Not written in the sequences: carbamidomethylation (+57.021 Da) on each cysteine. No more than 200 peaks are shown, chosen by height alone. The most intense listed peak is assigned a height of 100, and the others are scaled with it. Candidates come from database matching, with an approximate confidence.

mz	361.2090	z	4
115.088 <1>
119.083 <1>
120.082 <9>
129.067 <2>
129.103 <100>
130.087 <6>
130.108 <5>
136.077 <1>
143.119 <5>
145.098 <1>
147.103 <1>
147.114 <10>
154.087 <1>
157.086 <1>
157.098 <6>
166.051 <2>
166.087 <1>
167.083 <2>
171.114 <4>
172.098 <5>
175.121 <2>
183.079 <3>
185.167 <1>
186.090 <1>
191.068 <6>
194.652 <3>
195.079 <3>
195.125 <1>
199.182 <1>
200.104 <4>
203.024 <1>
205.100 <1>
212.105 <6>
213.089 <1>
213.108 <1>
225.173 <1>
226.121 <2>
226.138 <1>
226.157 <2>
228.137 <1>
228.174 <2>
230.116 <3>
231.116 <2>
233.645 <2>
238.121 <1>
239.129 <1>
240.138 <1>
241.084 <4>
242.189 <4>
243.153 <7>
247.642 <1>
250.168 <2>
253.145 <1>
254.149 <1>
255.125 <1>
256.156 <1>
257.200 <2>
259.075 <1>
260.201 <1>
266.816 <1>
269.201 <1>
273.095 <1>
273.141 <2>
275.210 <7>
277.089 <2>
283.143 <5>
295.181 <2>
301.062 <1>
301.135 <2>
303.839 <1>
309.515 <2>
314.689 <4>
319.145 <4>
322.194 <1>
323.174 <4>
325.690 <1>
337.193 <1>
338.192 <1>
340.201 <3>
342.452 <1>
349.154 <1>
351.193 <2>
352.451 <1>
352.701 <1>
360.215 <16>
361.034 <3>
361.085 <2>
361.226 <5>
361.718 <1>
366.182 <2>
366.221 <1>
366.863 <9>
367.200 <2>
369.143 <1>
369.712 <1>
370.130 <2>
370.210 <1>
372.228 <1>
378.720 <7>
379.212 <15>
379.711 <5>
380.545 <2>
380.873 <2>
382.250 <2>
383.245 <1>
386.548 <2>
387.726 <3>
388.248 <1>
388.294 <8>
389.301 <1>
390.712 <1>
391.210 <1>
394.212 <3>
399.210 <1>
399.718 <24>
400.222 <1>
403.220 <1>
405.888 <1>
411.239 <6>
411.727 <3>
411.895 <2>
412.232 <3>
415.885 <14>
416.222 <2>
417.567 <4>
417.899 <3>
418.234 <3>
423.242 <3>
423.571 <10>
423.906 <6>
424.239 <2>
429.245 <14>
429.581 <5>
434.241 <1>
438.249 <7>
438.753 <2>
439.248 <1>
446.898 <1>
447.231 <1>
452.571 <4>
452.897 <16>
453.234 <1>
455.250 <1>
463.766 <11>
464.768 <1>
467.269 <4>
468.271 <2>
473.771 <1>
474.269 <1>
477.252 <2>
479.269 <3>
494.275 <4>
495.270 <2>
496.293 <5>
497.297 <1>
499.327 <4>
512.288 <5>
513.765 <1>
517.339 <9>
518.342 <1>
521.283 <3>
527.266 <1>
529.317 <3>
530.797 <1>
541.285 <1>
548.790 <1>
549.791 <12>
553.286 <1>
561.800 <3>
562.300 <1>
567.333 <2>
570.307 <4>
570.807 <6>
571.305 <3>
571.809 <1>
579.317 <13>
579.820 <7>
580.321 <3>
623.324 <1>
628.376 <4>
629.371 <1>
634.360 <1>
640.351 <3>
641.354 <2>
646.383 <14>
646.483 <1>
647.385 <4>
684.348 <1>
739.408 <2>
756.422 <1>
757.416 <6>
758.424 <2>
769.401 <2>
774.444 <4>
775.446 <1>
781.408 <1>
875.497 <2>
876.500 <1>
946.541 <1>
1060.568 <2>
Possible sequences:
- GVKPNATQEELKK (99%)
Share of listed intensity explained: 51%
Bonds covered: 11 of 12
Species: Homo sapiens
Residues the ladder does not order: G1-V2
Assignments: y1 +K (147.114) | y2 +K (275.210) | y3 +L (388.294) | y3²⁺ (194.652) | y4 +E (517.339) | y5 +E (646.383) | y6 +Q (774.444) | y6²⁺ (387.726) | y7 +T (875.497) | y7²⁺ (438.249) | y8 +A (946.541) | y8²⁺ (473.771) | y9 +N (1060.568) | y9²⁺ (530.797) | y10²⁺ +P (579.317) | y10³⁺ (386.548) | y11³⁺ +K (429.245) | b2 +GV (157.098) | b4 +KP (382.250) | b5 +N (496.293) | b6 +A (567.333) | y1-NH3 (130.087) | y4-H2O (499.327) | y4-H2O²⁺ (250.168) | y5-H2O (628.376) | y5-H2O²⁺ (314.689) | y6-H2O (756.422) | y6-NH3 (757.416) | y6-H2O²⁺ (378.720) | y6-NH3²⁺ (379.212) | y10-H2O²⁺ (570.307) | y10-NH3²⁺ (570.807) | y11-H2O²⁺ (634.360) | b5-NH3 (479.269) | b5-NH3²⁺ (240.138) | b7-H2O²⁺ (325.690) | a2 (129.103) | a3 (257.200) | internal-NA (186.090) | internal-PN (212.105) | internal-KP (226.157) | internal-VK (228.174) | internal-TQ (230.116) | internal-LK (242.189) | internal-PNA (283.143) | internal-KPN (340.201) | internal-KPNA (411.239) | a2+i (130.108) | internal-PN+i (213.108) | y6-NH3²⁺+i (379.711) | y3+i (389.301) | y11³⁺+i (429.581) | y7²⁺+i (438.753) | y8²⁺+i (474.269) | b5+i (497.297) | y4+i (518.342) | y10-NH3²⁺+i (571.305) | y10-NH3²⁺+2i (571.809) | y10²⁺+i (579.820) | y10²⁺+2i (580.321) | y5+i (647.385) | y6-NH3+i (758.424) | y6+i (775.446) | y7+i (876.500)

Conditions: Species of origin: Homo sapiens. Fragmented using HCD.